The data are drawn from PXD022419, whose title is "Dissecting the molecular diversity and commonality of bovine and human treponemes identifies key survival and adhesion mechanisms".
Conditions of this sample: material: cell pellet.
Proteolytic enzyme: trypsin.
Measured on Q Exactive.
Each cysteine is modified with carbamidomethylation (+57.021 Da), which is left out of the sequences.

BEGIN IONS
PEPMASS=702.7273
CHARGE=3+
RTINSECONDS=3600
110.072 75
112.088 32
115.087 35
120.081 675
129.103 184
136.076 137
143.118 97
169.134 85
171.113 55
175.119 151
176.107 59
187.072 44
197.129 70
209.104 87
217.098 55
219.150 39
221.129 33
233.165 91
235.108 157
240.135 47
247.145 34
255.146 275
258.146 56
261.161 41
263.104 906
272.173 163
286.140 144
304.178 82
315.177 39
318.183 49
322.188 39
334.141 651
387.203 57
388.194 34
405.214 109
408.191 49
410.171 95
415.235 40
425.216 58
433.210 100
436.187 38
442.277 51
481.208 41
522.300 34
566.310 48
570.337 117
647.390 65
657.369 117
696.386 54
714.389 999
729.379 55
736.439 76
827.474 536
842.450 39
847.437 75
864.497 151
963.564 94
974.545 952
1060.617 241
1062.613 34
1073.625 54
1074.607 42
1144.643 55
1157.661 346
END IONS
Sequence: RVFITDDEKELLPVYLR - 60%
Precursor neutral mass: 2105.160 Da
Peak annotations: 112.09 is immonium R-NH3; 120.08 is immonium F; 136.08 is immonium Y; 175.12 is y1; 647.39 is y5; 714.39 is b6-H2O; 847.44 is b7
Probable second peptide in the scan: FTPPVQTLYALR, charge 2, m/z 703.40; its peaks: 522.30 is y4; 736.44 is y6; 864.50 is y7; 963.56 is y8; 1060.62 is y9; 1157.66 is y10